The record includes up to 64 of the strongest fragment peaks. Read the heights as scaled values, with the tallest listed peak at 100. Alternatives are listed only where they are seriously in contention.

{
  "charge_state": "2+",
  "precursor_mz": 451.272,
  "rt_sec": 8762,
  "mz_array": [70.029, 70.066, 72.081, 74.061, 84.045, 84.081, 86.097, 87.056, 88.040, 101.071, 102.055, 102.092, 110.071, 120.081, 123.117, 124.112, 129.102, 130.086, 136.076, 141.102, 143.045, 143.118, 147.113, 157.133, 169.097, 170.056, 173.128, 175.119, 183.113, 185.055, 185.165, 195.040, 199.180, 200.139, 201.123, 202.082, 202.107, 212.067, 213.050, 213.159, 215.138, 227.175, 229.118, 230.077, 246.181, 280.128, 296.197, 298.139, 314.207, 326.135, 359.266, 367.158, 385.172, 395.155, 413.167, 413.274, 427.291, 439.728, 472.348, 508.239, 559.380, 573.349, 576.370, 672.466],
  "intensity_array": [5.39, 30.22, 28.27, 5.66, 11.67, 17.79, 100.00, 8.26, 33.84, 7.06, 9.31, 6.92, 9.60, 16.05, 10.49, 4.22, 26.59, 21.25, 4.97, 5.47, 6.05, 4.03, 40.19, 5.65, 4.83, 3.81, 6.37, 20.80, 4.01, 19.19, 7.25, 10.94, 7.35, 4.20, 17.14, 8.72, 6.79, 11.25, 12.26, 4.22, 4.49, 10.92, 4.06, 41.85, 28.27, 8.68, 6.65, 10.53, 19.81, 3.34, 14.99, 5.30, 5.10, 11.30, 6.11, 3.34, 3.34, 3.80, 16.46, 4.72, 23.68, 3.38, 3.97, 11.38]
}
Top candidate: DNLSILVK
Confidence in the match: very strong, 99%
Modified residues: none
Monoisotopic mass: 900.5280 Da
Explained intensity: 66%
Protein's organism: Danio rerio
Precursor neutral mass: 900.529 Da
Residues the ladder does not order: D1-N2
Matched peaks: 147.113 [y1]; 246.181 [y2]; 359.266 [y3]; 472.348 [y4]; 559.380 [y5]; 672.466 [y6]; 230.077 [b2]; 129.102 [y1-H2O]; 130.086 [y1-NH3]; 212.067 [b2-H2O]; 213.050 [b2-NH3]; 326.135 [b3-NH3]; 413.167 [b4-NH3]; 88.040 [a1]; 202.082 [a2]; 173.128 [internal-LS-CO]; 183.113 [internal-LS-H2O]; 185.165 [internal-LV-CO]; 199.180 [internal-IL-CO]; 201.123 [internal-LS]; 213.159 [internal-LV]; 227.175 [internal-IL]; 296.197 [internal-LSI-H2O]; 314.207 [internal-LSI]; 413.274 [internal-SILV]; 427.291 [internal-LSIL]; 72.081 [imm V]; 84.081 [imm K-NH3]; 86.097 [imm L/I]; 87.056 [imm N]

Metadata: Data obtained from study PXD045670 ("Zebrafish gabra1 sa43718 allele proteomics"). The material is from Danio rerio. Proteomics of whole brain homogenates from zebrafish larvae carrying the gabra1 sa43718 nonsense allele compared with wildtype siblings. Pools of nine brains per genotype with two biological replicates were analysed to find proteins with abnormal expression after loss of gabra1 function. The sample: material: whole brain homogenate. The digest was prepared with trypsin. Tandem mass spectra were obtained on Q Exactive.